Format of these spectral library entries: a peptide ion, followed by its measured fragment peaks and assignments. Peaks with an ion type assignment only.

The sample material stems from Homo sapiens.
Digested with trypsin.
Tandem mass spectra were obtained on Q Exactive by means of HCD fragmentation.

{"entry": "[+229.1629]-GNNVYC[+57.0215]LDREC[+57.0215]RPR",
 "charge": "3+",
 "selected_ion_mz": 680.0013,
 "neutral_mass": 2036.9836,
 "peak_list": [[133.04,0.088,"C(cam) immonium"],[136.08,0.277,"Y immonium"],[157.11,0.185,"y1-H2O"],[175.12,0.258,"y1"],[230.17,0.403,"tag ion"],[254.16,0.065,"y2-H2O"],[255.15,0.231,"y2-NH3"],[272.17,0.421,"y2"],[287.19,0.075,"b1"],[359.18,0.084,"y5²⁺"],[401.23,0.214,"b2"],[428.71,0.287,"y6-NH3²⁺"],[437.23,0.226,"y6²⁺"],[487.28,0.065,"a3"],[515.28,0.792,"b3"],[571.28,0.098,"y4-NH3"],[586.35,0.315,"a4"],[614.35,0.630,"b4"],[674.00,0.194,"prec-H2O³⁺"],[674.33,1.000,"prec-NH3³⁺"],[700.32,0.072,"y5-NH3"],[777.41,0.277,"b5"],[856.42,0.091,"y6-NH3"],[875.40,0.086,"b12-NH3²⁺"],[875.90,0.156,"b12-NH3²⁺ M+1"],[937.44,0.171,"b6"],[1165.56,0.365,"b8"]]}
Reliability: very high, 99%

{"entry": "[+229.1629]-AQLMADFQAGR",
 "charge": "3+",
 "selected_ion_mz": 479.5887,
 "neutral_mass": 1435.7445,
 "peak_list": [[120.08,0.284,"F immonium"],[158.09,0.066,"y1-NH3"],[175.12,0.113,"y1"],[215.11,0.026,"y2-NH3"],[230.17,0.201,"tag ion"],[232.14,0.066,"y2"],[235.11,0.087,"internal DF-CO"],[263.10,0.027,"internal DF"],[273.21,0.057,"a1"],[276.13,0.064,"internal FQ"],[286.15,0.036,"y3-NH3"],[301.21,0.224,"b1"],[303.18,0.145,"y3"],[334.14,0.013,"internal ADF"],[391.16,0.011,"internal DFQ"],[401.27,0.118,"a2"],[413.22,0.031,"y4-H2O"],[414.21,0.070,"y4-NH3"],[429.27,1.000,"b2"],[431.24,0.108,"y4"],[462.20,0.013,"internal ADFQ"],[514.35,0.232,"a3"],[542.35,0.628,"b3"],[561.28,0.023,"y5-NH3"],[578.30,0.306,"y5"],[645.39,0.025,"a4"],[673.39,0.095,"b4"],[693.33,0.144,"y6"],[744.43,0.026,"b5"],[746.36,0.013,"y7-H2O"],[764.37,0.170,"y7"],[859.45,0.091,"b6"],[895.41,0.024,"y8"]]}
Reliability: very high, 99%

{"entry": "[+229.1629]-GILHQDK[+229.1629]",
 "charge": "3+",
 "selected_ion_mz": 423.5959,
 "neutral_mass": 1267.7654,
 "peak_list": [[230.17,0.958,"tag ion"],[251.15,0.024,"internal LH"],[266.12,0.027,"internal HQ"],[287.19,0.266,"b1"],[301.18,0.118,"y3-H2O²⁺"],[325.71,0.070,"b4²⁺"],[372.28,0.454,"a2"],[376.28,0.815,"y1"],[378.71,0.072,"y4²⁺"],[400.28,1.000,"b2"],[417.92,0.061,"prec-NH3³⁺"],[473.29,0.033,"y2-H2O"],[485.36,0.195,"a3"],[491.30,0.453,"y2"],[513.36,0.998,"b3"],[601.35,0.032,"y3-H2O"],[602.34,0.187,"y3-NH3"],[619.36,0.308,"y3"],[622.43,0.107,"a4"],[650.42,0.080,"b4"],[756.42,0.023,"y4"]]}
Reliability: very high, 99%

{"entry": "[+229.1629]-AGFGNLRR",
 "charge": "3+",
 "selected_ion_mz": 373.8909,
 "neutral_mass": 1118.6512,
 "peak_list": [[120.08,0.834,"F immonium"],[157.11,0.027,"y1-H2O"],[158.09,0.084,"y1-NH3"],[172.07,0.042,"internal GN"],[175.12,0.642,"y1"],[177.10,0.143,"internal GF-CO"],[205.10,0.025,"internal GF"],[222.66,0.042,"y3²⁺"],[230.17,0.321,"tag ion"],[271.16,0.048,"y4-NH3²⁺"],[273.21,0.145,"a1"],[301.21,0.267,"b1"],[314.19,0.130,"y2-NH3"],[330.23,0.081,"a2"],[358.23,1.000,"b2"],[410.23,0.203,"y7²⁺"],[427.28,0.121,"y3-NH3"],[477.30,0.174,"a3"],[505.30,0.220,"b3"],[541.32,0.072,"y4-NH3"],[562.32,0.217,"b4"],[598.34,0.348,"y5-NH3"],[615.37,0.025,"y5"],[676.36,0.161,"b5"],[745.41,0.028,"y6-NH3"],[802.43,0.157,"y7-NH3"]]}
Reliability: very high, 99%

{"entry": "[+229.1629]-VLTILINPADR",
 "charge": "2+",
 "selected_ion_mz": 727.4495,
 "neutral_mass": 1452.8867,
 "peak_list": [[141.10,0.032,"internal PA-CO"],[158.09,0.063,"y1-NH3"],[169.10,0.063,"internal PA"],[175.12,0.630,"y1"],[197.13,0.037,"internal LT-H2O"],[212.10,0.053,"internal NP"],[215.14,0.056,"internal LT"],[227.18,0.031,"internal IL"],[228.13,0.041,"internal IN"],[230.17,1.000,"tag ion"],[273.12,0.047,"y2-NH3"],[284.12,0.079,"internal PAD"],[290.15,0.028,"y2"],[301.24,0.323,"a1"],[310.21,0.057,"internal LTI-H2O"],[328.22,0.031,"internal LTI"],[329.24,0.400,"b1"],[414.33,0.032,"a2"],[441.21,0.132,"y4-NH3"],[441.31,0.054,"internal LTIL"],[442.32,0.243,"b2"],[458.24,0.152,"y4"],[525.36,0.077,"b3-H2O"],[543.37,0.284,"b3"],[555.25,0.089,"y5-NH3"],[572.28,0.068,"y5"],[628.46,0.033,"a4"],[638.45,0.070,"b4-H2O"],[656.45,0.299,"b4"],[685.36,0.067,"y6"],[769.54,0.337,"b5"],[798.45,0.081,"y7"],[882.62,0.089,"b6"],[911.53,0.067,"y8"],[996.66,0.074,"b7"],[1012.58,0.128,"y9"],[1125.66,0.219,"y10"]]}
Reliability: very high, 99%

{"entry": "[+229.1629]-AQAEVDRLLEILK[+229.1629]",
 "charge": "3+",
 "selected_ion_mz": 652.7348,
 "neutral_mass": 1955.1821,
 "peak_list": [[230.17,1.000,"tag ion"],[243.13,0.083,"internal LE"],[273.21,0.164,"a1"],[301.21,0.247,"b1"],[356.22,0.078,"internal LLE"],[376.28,0.723,"y1"],[401.27,0.078,"a2"],[429.27,0.220,"b2"],[472.31,0.062,"a3"],[489.36,0.682,"y2"],[500.27,0.259,"b7²⁺"],[500.31,0.138,"b3"],[548.87,0.039,"y7-NH3²⁺"],[557.38,0.589,"y7²⁺"],[601.35,0.118,"a4"],[602.44,0.368,"y3"],[629.35,0.588,"b4"],[646.73,0.080,"prec-H2O³⁺"],[664.43,0.172,"y9²⁺"],[677.88,0.469,"b10²⁺"],[713.48,0.038,"y4-H2O"],[728.41,0.254,"b5"],[731.49,0.355,"y4"],[734.42,0.136,"b11²⁺"],[764.47,0.102,"y11²⁺"],[790.97,0.104,"b12²⁺"],[819.99,0.077,"y12-NH3²⁺"],[828.50,0.111,"y12²⁺"],[843.44,0.363,"b6"],[844.57,0.234,"y5"],[957.65,0.175,"y6"],[982.52,0.316,"b7-NH3"],[1095.61,0.175,"b8-NH3"]]}
Reliability: very high, 99%